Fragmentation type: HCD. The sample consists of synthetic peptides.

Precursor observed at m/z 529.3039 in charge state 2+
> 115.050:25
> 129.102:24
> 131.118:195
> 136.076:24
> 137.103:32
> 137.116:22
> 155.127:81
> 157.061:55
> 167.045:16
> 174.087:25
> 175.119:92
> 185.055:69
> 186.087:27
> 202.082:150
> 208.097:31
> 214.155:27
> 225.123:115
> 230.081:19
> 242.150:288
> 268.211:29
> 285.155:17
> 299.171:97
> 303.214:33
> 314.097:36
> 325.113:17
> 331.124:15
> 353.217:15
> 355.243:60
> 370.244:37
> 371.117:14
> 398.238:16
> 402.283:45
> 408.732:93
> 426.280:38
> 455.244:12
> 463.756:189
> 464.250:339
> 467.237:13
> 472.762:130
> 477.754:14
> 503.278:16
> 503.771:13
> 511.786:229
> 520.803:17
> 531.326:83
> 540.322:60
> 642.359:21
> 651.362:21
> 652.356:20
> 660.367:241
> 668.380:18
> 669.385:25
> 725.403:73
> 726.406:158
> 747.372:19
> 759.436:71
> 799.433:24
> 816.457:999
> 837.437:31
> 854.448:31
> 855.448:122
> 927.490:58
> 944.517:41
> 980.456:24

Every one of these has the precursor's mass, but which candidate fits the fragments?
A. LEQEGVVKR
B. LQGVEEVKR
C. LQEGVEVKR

B; LQGVEEVKR. Counting the matched b and y ions gives 5 for A, 13 for B and 9 for C.

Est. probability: 0.99
Fragment assignments: 175.119: y1 | 186.087: int(QG) | 214.155: a2 | 225.123: b2-17 | 242.150: b2 | 285.155: int(QGV) | 299.171: b3 | 303.214: y2 | 370.244: a4 | 398.238: b4 | 402.283: y3 | 408.732: y7^2+ | 463.756: y8-18^2+ | 464.250: y8-17^2+ | 472.762: y8^2+ | 531.326: y4 | 642.359: y5-18 | 660.367: y5 | 759.436: y6 | 799.433: y7-17 | 816.457: y7 | 927.490: y8-17 | 944.517: y8